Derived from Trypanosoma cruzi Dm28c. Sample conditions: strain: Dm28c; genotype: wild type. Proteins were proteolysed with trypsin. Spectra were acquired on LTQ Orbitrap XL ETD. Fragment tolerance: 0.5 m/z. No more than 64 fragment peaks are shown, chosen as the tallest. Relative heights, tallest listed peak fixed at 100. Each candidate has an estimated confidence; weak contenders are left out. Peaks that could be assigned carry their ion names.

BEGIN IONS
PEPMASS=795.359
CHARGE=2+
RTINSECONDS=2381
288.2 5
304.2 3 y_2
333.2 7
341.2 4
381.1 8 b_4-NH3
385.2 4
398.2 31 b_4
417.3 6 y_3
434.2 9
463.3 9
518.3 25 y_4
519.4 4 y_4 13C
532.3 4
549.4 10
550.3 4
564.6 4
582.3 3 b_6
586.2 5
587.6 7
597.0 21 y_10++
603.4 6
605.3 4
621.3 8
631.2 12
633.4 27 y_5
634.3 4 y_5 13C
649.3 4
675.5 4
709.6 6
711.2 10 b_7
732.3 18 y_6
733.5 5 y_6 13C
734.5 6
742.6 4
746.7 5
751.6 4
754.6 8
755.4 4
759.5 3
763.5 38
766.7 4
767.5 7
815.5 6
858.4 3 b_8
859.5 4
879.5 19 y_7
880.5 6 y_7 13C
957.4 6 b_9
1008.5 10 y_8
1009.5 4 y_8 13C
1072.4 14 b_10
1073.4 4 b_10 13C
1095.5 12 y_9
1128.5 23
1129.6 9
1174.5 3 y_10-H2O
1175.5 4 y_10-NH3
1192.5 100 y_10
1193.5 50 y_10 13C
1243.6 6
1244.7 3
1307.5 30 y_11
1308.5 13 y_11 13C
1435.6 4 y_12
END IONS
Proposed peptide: GPQDPSEM[+15.9949]VDTLER
Reliability: 99%
Mods: oxidation on M8 | Molecular formula: C64H104N18O27S | Share of listed intensity explained: 64% | Bond coverage: 11 of 13 | Protein match: ATP-dependent 6-phosphofructokinase (pfk, V5DTU9) | Protein positions: 247-260 | Taxon: Trypanosoma cruzi | Order taken from the database: G1-P2, E13-R14